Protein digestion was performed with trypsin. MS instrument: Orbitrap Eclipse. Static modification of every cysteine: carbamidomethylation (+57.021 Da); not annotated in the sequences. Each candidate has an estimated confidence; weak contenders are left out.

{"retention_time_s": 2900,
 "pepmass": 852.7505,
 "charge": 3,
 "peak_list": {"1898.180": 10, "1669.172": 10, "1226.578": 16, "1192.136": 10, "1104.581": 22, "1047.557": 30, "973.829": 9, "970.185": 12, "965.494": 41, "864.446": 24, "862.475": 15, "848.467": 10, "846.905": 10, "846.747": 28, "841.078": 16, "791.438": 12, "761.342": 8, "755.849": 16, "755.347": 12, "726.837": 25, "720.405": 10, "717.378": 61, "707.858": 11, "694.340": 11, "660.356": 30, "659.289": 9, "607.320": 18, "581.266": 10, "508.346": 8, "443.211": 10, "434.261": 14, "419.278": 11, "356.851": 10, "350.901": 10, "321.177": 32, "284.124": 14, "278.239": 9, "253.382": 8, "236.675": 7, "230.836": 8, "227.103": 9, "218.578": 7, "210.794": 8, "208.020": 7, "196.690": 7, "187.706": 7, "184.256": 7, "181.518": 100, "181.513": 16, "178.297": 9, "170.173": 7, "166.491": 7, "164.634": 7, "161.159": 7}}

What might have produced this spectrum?
AVLDAHIAAGQGPETCTFGPELSSK
Conf.: 0.99
Also possible: none

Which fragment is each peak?
717.378 = y7, 965.494 = y9, 321.177 = y3, 660.356 = y6, 1047.557 = b11, 846.747 = parent-H2O 3+, 726.837 = y13 2+, 864.446 = y8, 1104.581 = b12, 607.320 = b6, 755.849 = y14 2+ M+1, 1226.578 = y11, 862.475 = b9, 434.261 = y4, 284.124 = internal-GPE, 755.347 = y14 2+, 791.438 = b8, 707.858 = b15-NH3 2+, 846.905 = b17 2+, 720.405 = b7, 227.103 = internal-PE

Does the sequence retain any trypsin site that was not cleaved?
No missed sites.

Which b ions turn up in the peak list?
b6, b7, b8, b9, b11, b12 and b17.

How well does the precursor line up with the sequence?
The m/z should be 852.7515 in theory, so the error is -1.1 ppm.